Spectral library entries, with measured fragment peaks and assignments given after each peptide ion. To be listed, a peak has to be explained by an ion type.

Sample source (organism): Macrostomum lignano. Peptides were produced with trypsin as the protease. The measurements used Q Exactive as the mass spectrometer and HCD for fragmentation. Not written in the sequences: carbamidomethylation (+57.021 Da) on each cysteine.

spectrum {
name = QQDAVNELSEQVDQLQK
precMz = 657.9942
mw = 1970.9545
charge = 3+
mass;Intensity;ion
1074.544;603;y9
987.510;239;y8
858.468;304;y7
841.445;344;y7-NH3
785.343;449;b7
768.317;517;b7-NH3
767.333;411;b7-H2O
730.411;605;y6
656.300;312;b6
638.289;230;b6-H2O
631.342;895;y5
542.257;344;b5
525.229;281;b5-NH3
524.247;308;b5-H2O
516.315;266;y4
499.288;262;y4-NH3
443.188;341;b4
426.162;661;b4-NH3
425.178;233;b4-H2O
388.256;348;y3
357.177;249;NEL internal
355.125;714;b3-NH3
345.140;236;SEQ internal
343.161;412;VNE internal
275.171;410;y2
258.145;437;y2-NH3
258.109;215;EQ internal
257.161;233;y2-H2O
257.124;243;b2
244.093;999;QD internal
243.134;218;EL internal
242.150;267;QL internal
240.098;679;b2-NH3
225.124;175;EL-H2O internal
217.082;393;SE internal
215.139;251;EL-CO internal
199.072;166;SE-H2O internal
189.087;253;SE-CO internal
147.113;601;y1
130.086;349;y1-NH3
129.103;713;y1-H2O
102.055;905;imm. E
101.072;589;a1
}
P(correct): 0.99

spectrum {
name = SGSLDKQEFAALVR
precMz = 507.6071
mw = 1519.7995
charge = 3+
mass;Intensity;ion
933.513;131;y8
916.493;48;y8-NH3
845.399;112;b8
827.388;31;b8-H2O
805.456;153;y7
716.356;61;b7
698.346;38;b7-H2O
676.413;222;y6
531.308;41;y9^2
529.345;516;y5
460.204;37;b5
458.308;470;y4
387.271;217;y3
327.166;35;b4-H2O
274.187;129;y2
258.108;39;QE internal
257.160;120;y2-NH3
256.165;53;AAL internal
244.129;107;DK internal
232.093;123;b3
219.113;36;FA internal
214.082;57;b3-H2O
213.159;40;LV internal
201.123;104;SL internal
191.118;41;FA-CO internal
185.128;45;AL internal
183.113;39;SL-H2O internal
175.119;417;y1
173.128;138;SL-CO internal
158.092;52;y1-NH3
157.133;48;AL-CO internal
145.061;307;b2
143.081;53;AA internal
120.081;999;imm. F
117.066;187;a2
115.087;64;AA-CO internal
102.055;123;imm. E
101.071;106;imm. Q
}
P(correct): 0.99